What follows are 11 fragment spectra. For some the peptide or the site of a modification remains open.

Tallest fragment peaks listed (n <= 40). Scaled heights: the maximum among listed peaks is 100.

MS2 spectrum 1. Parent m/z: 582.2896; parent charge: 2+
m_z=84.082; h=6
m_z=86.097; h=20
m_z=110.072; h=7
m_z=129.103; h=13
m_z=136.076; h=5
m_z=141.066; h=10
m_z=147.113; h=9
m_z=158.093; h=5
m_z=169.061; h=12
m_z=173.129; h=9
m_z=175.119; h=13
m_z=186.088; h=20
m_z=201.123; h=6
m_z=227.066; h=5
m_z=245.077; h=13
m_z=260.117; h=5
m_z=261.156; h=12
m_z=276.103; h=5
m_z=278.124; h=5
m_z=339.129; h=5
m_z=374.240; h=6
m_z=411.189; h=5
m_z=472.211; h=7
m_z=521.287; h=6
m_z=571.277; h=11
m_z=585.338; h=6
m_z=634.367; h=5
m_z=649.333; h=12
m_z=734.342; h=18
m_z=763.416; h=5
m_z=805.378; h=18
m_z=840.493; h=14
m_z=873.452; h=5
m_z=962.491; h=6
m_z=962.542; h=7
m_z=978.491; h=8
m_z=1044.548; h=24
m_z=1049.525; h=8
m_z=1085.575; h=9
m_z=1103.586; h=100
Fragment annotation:
| m/z | ion |
|---|---|
| 147.113 | y1+ +K |
| 261.156 | y2+ +N |
| 374.240 | y3+ +L |
| 649.333 | y5+ +M[+15.9949]Q |
| 978.491 | y8+ +ST[+27.9949]I |
| 186.088 | b2+ +AN |
| 129.103 | y1-H2O+ |
| 585.338 | y5-CH4SO+ |
| 873.452 | y7-H2O+ |
| 169.061 | b2-NH3+ |
| 158.093 | a2+ |
| 84.082 | Imm-K-NH3 |
| 86.097 | Imm-L/I |
Best hit: ANST[+27.9949]IM[+15.9949]QLNK
Confidence in the match: 45%
Alternative assignments: ANS[+27.9949]TIM[+15.9949]QLNK 40%
Source protein: Pyruvate carboxylase (SMACR_05967, A0A8S8ZUM7)
Location: 31-40

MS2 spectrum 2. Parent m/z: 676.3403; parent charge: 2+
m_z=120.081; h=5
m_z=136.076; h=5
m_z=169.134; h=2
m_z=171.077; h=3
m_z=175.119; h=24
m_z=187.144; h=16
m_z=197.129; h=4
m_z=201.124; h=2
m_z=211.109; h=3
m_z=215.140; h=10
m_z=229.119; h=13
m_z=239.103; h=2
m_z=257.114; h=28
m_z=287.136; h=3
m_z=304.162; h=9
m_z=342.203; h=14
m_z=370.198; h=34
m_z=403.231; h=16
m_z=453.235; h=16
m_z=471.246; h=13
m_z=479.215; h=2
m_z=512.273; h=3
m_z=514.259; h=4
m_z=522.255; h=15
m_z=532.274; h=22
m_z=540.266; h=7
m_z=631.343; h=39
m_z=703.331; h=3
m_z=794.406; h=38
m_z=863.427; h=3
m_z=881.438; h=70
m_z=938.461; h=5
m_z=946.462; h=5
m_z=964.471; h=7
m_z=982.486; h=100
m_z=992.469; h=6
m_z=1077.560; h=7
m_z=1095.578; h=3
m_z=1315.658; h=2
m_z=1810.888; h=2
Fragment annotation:
| m/z | ion |
|---|---|
| 175.119 | y1+ +R |
| 304.162 | y2+ +E |
| 403.231 | y3+ +V |
| 532.274 | y4+ +E |
| 631.343 | y5+ +V |
| 794.406 | y6+ +Y |
| 881.438 | y7+ +S |
| 982.486 | y8+ +T |
| 1095.578 | y9+ +L |
| 257.114 | b2+ +[+27.9949]-DL |
| 370.198 | b3+ +L |
| 471.246 | b4+ +T |
| 287.136 | y2-NH3+ |
| 514.259 | y4-H2O+ |
| 863.427 | y7-H2O+ |
| 964.471 | y8-H2O+ |
| 1077.560 | y9-H2O+ |
| 239.103 | b2-H2O+ |
| 453.235 | b4-H2O+ |
| 540.266 | b5-H2O+ |
| 703.331 | b6-H2O+ |
| 229.119 | a2+ |
| 342.203 | a3+ |
| 187.144 | LT-CO internal |
| 197.129 | LT-H2O internal |
| 215.140 | LT internal |
| 479.215 | SYVE internal |
| 136.076 | Imm-Y |
Best hit: [+27.9949]-DLLTSYVEVER
Confidence in the match: 90%
Alternative assignments: -
Theoretical neutral mass: 1350.6667 Da
Bonds covered: 9 of 10
Source protein: Biotin carboxylase (SMACR_09567, A0A8S8ZG96)
Location: 922-932

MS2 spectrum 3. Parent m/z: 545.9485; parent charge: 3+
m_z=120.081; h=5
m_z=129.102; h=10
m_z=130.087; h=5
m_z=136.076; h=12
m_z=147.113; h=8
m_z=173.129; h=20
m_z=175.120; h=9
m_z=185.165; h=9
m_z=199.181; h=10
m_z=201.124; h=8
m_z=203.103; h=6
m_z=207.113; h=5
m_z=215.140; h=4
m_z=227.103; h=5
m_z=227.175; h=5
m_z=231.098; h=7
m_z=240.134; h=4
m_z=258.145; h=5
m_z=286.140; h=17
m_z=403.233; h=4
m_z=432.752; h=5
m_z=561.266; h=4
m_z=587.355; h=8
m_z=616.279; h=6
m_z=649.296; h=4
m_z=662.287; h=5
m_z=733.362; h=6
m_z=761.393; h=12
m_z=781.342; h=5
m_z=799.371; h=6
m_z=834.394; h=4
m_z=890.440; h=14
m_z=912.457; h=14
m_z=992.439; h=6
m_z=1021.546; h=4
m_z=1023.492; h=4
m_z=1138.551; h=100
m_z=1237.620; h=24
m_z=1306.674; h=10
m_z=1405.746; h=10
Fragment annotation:
| m/z | ion |
|---|---|
| 147.113 | y1+ +K |
| 799.371 | y7+ |
| 912.457 | y8+ +L |
| 1138.551 | y10+ +PE |
| 1237.620 | y11+ +V |
| 286.140 | b3+ +GDI |
| 129.102 | y1-H2O+ |
| 130.087 | y1-NH3+ |
| 1023.492 | y9-H2O+ |
| 561.266 | y10-NH3++ |
| 258.145 | a3+ |
| 199.181 | II-CO internal |
| 227.103 | PE internal |
| 227.175 | II internal |
| 649.296 | PELH[+57.0215]D internal |
Best hit: GDIIVPELH[+57.0215]DASGQK
Confidence in the match: 30%
Alternative assignments: GDIIVPELHD[+57.0215]ASGQK 10%

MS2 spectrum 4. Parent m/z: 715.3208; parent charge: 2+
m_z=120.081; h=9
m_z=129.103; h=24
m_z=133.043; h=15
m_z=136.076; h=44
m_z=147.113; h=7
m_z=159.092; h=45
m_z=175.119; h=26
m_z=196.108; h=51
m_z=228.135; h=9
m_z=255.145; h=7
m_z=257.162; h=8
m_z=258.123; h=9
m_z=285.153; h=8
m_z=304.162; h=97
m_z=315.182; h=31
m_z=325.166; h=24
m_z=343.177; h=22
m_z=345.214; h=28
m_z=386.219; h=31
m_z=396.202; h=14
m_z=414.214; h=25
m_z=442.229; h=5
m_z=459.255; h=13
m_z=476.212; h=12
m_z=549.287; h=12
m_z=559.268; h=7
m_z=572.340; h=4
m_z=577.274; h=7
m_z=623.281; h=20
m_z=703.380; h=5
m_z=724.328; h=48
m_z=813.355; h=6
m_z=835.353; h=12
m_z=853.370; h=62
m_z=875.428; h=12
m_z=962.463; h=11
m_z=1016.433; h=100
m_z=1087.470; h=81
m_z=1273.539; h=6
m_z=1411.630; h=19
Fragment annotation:
| m/z | ion |
|---|---|
| 175.119 | y1+ +R |
| 304.162 | y2+ +E |
| 476.212 | y4+ +GD |
| 623.281 | y5+ +F |
| 724.328 | y6+ +T |
| 853.370 | y7+ +E |
| 1016.433 | y8+ +Y |
| 1087.470 | y9+ +A |
| 1273.539 | y10+ +W |
| 343.177 | b2+ +[+27.9949]-KW |
| 414.214 | b3+ +A |
| 577.274 | b4+ +Y |
| 835.353 | y7-H2O+ |
| 325.166 | b2-H2O+ |
| 396.202 | b3-H2O+ |
| 559.268 | b4-H2O+ |
| 129.103 | a1+ |
| 315.182 | a2+ |
| 386.219 | a3+ |
| 549.287 | a4+ |
| 258.123 | WA internal |
| 120.081 | Imm-F |
| 136.076 | Imm-Y |
| 159.092 | Imm-W |
Best hit: [+27.9949]-KWAYETFGDER
Confidence in the match: 75%
Alternative assignments: K[+27.9949]WAYETFGDER 10%
Source protein: Biotin carboxylase (SMACR_09567, A0A8S8ZG96)
Location: 73-83

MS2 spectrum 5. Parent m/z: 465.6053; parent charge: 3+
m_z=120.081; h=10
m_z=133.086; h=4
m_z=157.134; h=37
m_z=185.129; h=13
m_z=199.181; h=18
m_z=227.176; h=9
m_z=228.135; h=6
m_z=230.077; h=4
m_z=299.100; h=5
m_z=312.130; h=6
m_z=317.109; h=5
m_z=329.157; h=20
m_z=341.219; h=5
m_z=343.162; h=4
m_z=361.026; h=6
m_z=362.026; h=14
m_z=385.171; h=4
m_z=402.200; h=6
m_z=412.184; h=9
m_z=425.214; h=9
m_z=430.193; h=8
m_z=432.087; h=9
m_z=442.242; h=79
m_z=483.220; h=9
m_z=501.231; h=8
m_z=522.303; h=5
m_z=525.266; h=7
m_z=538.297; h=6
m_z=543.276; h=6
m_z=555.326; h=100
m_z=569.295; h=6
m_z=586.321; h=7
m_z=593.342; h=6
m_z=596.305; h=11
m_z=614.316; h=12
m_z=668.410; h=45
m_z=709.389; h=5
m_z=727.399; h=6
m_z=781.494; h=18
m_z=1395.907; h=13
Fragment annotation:
| m/z | ion |
|---|---|
| 329.157 | y3+ +N[-17.0265]GR |
| 442.242 | y4+ +L |
| 555.326 | y5+ +L |
| 668.410 | y6+ +I |
| 781.494 | y7+ +L |
| 185.129 | b2+ +AL |
| 501.231 | b6+ |
| 614.316 | b7+ +L |
| 727.399 | b8+ +L |
| 312.130 | y3-NH3+ |
| 425.214 | y4-NH3+ |
| 538.297 | y5-NH3+ |
| 483.220 | b6-H2O+ |
| 596.305 | b7-H2O+ |
| 709.389 | b8-H2O+ |
| 157.134 | a2+ |
| 586.321 | a7+ |
| 199.181 | LL-CO internal |
| 227.176 | LL internal |
| 228.135 | GGL internal |
| 230.077 | DGG internal |
| 317.109 | SDGG internal |
| 341.219 | GGLL internal |
| 343.162 | DGGL internal |
Best hit: ALSDGGLLILLN[-17.0265]GR
Confidence in the match: 70%
Alternative assignments: -

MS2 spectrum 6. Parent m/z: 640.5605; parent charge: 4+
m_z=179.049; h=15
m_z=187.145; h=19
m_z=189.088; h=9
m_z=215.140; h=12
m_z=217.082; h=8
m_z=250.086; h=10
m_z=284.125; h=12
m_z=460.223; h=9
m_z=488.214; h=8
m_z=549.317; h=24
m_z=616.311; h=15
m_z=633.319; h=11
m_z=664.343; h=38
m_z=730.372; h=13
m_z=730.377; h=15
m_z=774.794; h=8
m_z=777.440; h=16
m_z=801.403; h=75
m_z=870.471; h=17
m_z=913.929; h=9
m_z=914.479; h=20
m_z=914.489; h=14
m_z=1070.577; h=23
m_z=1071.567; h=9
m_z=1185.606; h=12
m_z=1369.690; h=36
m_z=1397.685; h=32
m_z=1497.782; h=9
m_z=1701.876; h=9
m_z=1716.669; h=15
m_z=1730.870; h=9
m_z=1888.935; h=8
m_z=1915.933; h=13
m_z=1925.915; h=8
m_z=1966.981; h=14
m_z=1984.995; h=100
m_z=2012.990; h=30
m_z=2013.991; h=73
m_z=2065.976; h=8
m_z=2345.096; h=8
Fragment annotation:
| m/z | ion |
|---|---|
| 549.317 | y4+ |
| 664.343 | y5+ +D |
| 801.403 | y6+ +H |
| 914.489 | y7+ +L |
| 1730.870 | y15+ |
| 2013.991 | y18+ +PGE |
| 2345.096 | y21+ +SED |
| 215.140 | b2+ +IT |
| 187.145 | a2+ |
| 284.125 | PGE internal |
| 488.214 | PGEGF internal |
| 616.311 | PGEGFK internal |
Best hit: ITSEDPGEGFKPSNGELHDLNFR
Confidence in the match: 40%
Alternative assignments: -

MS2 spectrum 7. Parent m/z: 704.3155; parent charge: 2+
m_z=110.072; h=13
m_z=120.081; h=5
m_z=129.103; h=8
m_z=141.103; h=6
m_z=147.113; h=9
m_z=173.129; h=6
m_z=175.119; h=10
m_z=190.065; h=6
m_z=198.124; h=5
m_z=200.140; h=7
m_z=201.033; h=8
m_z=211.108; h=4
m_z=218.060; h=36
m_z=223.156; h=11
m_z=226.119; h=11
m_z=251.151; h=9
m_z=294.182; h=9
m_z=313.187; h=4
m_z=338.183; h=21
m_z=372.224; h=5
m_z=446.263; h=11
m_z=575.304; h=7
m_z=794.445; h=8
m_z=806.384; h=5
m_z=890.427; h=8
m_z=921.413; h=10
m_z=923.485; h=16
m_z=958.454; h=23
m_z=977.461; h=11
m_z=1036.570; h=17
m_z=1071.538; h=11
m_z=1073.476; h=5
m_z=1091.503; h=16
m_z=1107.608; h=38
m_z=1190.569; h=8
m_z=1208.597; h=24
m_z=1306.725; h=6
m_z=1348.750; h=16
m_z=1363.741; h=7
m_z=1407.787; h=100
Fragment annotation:
| m/z | ion |
|---|---|
| 147.113 | y1+ +K |
| 446.263 | y4+ +GLE |
| 575.304 | y5+ +E |
| 890.427 | y7+ +WQ[+0.9840] |
| 977.461 | y8+ +S |
| 1091.503 | y9+ +N |
| 1190.569 | y10+ +V |
| 218.060 | b2+ +GC[+57.0215] |
| 129.103 | y1-H2O+ |
| 190.065 | a2+ |
Best hit: GC[+57.0215]VNSWQ[+0.9840]EGLEK
Confidence in the match: 95%
Alternative assignments: -
Theoretical neutral mass: 1406.6136 Da
Bonds covered: 7 of 11
Source protein: Biotin carboxylase (SMACR_09567, A0A8S8ZG96)
Location: 222-233

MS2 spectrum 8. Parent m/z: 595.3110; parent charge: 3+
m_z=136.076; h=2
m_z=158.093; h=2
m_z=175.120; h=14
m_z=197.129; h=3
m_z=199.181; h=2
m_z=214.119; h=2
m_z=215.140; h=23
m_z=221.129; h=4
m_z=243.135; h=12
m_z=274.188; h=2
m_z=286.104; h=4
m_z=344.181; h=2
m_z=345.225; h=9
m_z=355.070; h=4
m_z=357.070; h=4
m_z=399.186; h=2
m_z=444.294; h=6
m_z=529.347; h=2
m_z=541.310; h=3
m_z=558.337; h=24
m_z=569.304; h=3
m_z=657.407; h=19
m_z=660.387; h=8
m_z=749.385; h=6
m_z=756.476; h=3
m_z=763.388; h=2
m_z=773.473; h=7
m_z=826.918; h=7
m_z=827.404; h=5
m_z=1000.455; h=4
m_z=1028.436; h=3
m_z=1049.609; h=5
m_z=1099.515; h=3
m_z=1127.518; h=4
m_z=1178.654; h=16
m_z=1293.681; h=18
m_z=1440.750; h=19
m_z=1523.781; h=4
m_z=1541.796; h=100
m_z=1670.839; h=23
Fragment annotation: no ion series assigned
Best hit: no reliable match

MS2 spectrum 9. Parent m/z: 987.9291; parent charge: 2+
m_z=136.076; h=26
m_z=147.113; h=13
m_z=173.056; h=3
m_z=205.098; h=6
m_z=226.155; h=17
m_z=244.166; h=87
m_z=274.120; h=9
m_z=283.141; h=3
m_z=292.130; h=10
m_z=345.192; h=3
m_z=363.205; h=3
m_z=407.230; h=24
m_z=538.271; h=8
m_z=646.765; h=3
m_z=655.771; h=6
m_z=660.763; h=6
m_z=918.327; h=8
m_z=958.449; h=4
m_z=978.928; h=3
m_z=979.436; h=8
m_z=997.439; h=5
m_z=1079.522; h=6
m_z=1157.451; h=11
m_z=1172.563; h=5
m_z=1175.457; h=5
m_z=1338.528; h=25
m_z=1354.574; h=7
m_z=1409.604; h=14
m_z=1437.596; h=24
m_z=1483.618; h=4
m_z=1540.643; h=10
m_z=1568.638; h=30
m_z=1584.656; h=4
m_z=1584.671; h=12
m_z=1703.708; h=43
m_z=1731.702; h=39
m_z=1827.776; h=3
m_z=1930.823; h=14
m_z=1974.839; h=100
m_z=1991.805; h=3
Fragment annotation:
| m/z | ion |
|---|---|
| 147.113 | y1+ +K |
| 244.166 | y2+ +P |
| 407.230 | y3+ +Y |
| 538.271 | y4+ +M |
| 1172.563 | y10+ |
| 1483.618 | y12+ +E[+21.9819]C[+57.0215] |
| 1584.671 | y13+ +T |
| 1827.776 | y16+ +GSV |
| 205.098 | b2+ +FG |
| 292.130 | b3+ +S |
| 918.327 | b8+ |
| 1175.457 | b11+ +VAS |
| 1338.528 | b12+ +Y |
| 1437.596 | b13+ +V |
| 1568.638 | b14+ +M |
| 1731.702 | b15+ +Y |
| 226.155 | y2-H2O+ |
| 274.120 | b3-H2O+ |
| 1157.451 | b11-H2O+ |
| 1409.604 | a13+ |
| 1540.643 | a14+ |
| 1703.708 | a15+ |
| 978.928 | prec-H2O++ |
| 136.076 | Imm-Y |
Best hit: FGSVTEC[+57.0215]DVASYVMYPK + a sodium ion in place of a proton (+21.982 Da) (site open)
Confidence in the match: 90%
Alternative assignments: -
Source protein: Pyruvate carboxylase (SMACR_05967, A0A8S8ZUM7)
Location: 968-984

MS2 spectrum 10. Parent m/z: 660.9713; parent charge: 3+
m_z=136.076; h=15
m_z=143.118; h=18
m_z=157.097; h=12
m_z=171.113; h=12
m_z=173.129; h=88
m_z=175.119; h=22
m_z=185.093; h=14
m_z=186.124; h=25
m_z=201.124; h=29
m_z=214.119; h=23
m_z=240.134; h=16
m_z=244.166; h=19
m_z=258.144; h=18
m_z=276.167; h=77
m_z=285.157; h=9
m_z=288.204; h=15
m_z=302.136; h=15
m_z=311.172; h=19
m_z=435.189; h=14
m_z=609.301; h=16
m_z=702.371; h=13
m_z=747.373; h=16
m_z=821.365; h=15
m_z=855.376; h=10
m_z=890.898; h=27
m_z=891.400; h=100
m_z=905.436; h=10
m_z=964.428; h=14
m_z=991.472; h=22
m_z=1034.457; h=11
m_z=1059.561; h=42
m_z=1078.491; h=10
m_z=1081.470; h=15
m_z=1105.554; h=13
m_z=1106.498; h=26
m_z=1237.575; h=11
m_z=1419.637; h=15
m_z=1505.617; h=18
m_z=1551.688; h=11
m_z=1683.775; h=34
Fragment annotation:
| m/z | ion |
|---|---|
| 175.119 | y1+ +R |
| 276.167 | y2+ +T |
| 609.301 | y5+ +FAD |
| 1081.470 | y8+ +H[+57.0215]YD |
| 1237.575 | y10+ +GV |
| 1551.688 | y13+ +DQA |
| 855.376 | y15++ +GT |
| 890.898 | y16++ +A |
| 201.124 | b2+ +TV |
| 435.189 | y7-H2O++ |
| 1419.637 | y12-NH3+ |
| 311.172 | b4-H2O+ |
| 173.129 | a2+ |
| 244.166 | a3+ |
| 143.118 | VA-CO internal |
| 157.097 | GV internal |
| 171.113 | VA internal |
| 136.076 | Imm-Y |
Best hit: TVAGTDQAGVH[+57.0215]YDFADTR
Confidence in the match: 25%
Alternative assignments: TVAGTDQAGVHYD[+57.0215]FADTR 10%

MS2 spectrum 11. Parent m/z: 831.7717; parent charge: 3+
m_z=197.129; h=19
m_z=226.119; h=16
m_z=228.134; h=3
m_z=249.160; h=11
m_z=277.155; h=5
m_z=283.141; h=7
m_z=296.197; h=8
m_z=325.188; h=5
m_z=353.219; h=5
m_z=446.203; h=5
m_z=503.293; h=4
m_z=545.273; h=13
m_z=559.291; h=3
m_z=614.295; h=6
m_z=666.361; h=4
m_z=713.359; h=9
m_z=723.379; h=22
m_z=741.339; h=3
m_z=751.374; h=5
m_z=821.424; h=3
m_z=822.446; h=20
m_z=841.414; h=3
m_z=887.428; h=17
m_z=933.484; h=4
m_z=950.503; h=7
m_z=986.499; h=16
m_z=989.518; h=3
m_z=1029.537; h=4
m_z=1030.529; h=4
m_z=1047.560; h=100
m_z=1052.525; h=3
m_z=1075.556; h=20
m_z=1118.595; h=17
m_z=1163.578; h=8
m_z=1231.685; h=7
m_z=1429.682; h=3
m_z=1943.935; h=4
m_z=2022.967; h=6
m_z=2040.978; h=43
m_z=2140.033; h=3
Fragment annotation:
| m/z | ion |
|---|---|
| 503.293 | y4+ |
| 666.361 | y5+ +Y |
| 723.379 | y6+ +G |
| 822.446 | y7+ +V |
| 950.503 | y8+ +Q |
| 1047.560 | y9+ +P |
| 1118.595 | y10+ +A |
| 1231.685 | y11+ +L |
| 277.155 | b2+ +YL |
| 559.291 | b5+ +PGQ |
| 821.424 | b7+ +YV |
| 1163.578 | b10+ +S[+27.9949]VQ |
| 933.484 | y8-NH3+ |
| 1029.537 | y9-H2O+ |
| 1030.529 | y9-NH3+ |
| 249.160 | a2+ |
| 226.119 | PQ internal |
| 228.134 | VQ internal |
| 283.141 | PGQ internal |
| 325.188 | PQV internal |
| 446.203 | PGQY internal |
| 545.273 | PGQYV internal |
Best hit: YLPGQYVS[+27.9949]VQVLAPQVGYLQSR
Confidence in the match: 80%
Alternative assignments: -

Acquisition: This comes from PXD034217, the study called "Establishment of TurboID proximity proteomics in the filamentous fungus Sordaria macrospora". Source species: Sordaria macrospora. enzyme=trypsin. Data acquired on Q Exactive HF. Processing: isotope clusters collapsed and converted to charge 1; other peaks left as measured.